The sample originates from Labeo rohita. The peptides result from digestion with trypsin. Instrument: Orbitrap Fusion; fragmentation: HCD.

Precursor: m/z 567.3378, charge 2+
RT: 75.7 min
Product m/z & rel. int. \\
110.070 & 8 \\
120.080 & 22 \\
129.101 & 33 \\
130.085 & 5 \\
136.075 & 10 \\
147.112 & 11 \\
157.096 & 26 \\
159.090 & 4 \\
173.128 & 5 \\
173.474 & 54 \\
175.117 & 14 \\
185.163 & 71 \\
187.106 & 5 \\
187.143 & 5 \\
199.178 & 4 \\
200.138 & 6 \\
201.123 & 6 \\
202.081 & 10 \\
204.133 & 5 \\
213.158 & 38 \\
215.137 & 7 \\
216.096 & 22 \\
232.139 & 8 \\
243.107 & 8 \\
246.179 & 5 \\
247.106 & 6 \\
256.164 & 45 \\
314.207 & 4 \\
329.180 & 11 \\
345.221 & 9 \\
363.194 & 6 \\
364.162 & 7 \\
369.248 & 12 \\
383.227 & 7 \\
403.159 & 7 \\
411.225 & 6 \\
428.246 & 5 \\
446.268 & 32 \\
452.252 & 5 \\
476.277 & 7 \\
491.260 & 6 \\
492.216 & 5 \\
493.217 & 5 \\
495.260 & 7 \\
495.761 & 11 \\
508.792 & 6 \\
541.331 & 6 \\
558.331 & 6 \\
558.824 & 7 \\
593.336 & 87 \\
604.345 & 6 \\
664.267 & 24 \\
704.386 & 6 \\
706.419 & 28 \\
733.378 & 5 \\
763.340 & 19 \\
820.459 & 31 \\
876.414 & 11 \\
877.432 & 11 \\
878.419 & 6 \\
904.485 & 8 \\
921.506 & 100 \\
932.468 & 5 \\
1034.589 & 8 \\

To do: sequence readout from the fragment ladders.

Precursor (2+) at m/z 567.3378: neutral mass 1132.661 Da.

From a start of water plus a proton (19.018), the y ions read from the C-terminal end:
y1 175.117: +156.099 = R
y2 232.139: +57.022 = G
y3 345.221: +113.082 = L/I
y4 446.268: +101.047 = T
y5 593.336: +147.068 = F
y6 706.419: +113.083 = L/I
y7 820.459: +114.040 = N
y8 921.506: +101.047 = T
y9 1034.589: +113.083 = L/I
The gap from the last y ion to the whole peptide (MH+) is 99.08, which corresponds to V

Here is the b series, read from the N-terminus and starting from a proton (1.007):
b2 213.158: +212.151 = tentatively L/I + V, order unknown
b3 314.207: +101.049 = T
b4 428.246: +114.039 = N
b5 541.331: +113.085 = L/I

Matched to VLTNIFTIGR, 1132.660 Da calc. The masses do not tell L from I, so that choice is not read from the ladders.

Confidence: firm
Ion assignments:
| m/z | ion |
|---|---|
| 175.12 | y1 +R |
| 232.14 | y2 +G |
| 345.22 | y3 +I |
| 446.27 | y4 +T |
| 593.34 | y5 +F |
| 706.42 | y6 +I |
| 820.46 | y7 +N |
| 921.51 | y8 +T |
| 1034.59 | y9 +L |
| 213.16 | b2 +VL |
| 314.21 | b3 +T |
| 428.25 | b4 +N |
| 541.33 | b5 +I |
| 904.49 | y8-NH3 |
| 452.25 | y8-H2O 2+ |
| 508.79 | y9-H2O 2+ |
| 185.16 | a2 |
| 558.33 | precursor-H2O 2+ |
| 558.82 | precursor-NH3 2+ |
| 187.14 | internal LT-CO |
| 215.14 | internal LT |
| 216.10 | internal TN |
| 329.18 | internal LTN |
| 120.08 | immonium F |